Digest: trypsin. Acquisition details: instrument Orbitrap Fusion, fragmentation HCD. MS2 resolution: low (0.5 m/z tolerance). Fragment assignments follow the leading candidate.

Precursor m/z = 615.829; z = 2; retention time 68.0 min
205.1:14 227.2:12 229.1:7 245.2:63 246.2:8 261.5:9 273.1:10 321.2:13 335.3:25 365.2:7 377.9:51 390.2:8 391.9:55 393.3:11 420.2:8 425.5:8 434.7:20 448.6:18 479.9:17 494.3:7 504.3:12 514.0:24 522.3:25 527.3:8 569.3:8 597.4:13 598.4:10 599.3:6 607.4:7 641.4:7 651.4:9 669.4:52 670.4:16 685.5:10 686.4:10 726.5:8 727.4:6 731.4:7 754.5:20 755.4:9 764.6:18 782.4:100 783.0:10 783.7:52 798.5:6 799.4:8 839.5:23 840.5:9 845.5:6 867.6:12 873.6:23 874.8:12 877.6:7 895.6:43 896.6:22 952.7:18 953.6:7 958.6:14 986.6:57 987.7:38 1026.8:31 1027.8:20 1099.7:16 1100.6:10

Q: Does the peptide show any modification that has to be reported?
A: Nope.

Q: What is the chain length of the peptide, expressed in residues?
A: 11 residues.

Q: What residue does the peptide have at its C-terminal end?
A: It is leucine or isoleucine (L/I).

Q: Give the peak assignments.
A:
- 245.2: y2 +LL
- 1026.8: y9
- 514.0: y9++
- 205.1: b2 +GF
- 597.4: b6
- 726.5: b7 +E
- 873.6: b8 +F
- 986.6: b9 +L
- 1099.7: b10 +L
- 845.5: a8
- 874.8: b8 iso1
- 987.7: b9 iso1
- 1027.8: y9 iso1
- 1100.6: b10 iso1

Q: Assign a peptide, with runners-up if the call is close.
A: GFPGTHEFLLL
How sure: almost certain

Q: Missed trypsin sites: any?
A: Missed cleavages: none.

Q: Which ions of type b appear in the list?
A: b2, b6, b7, b8, b9 and b10.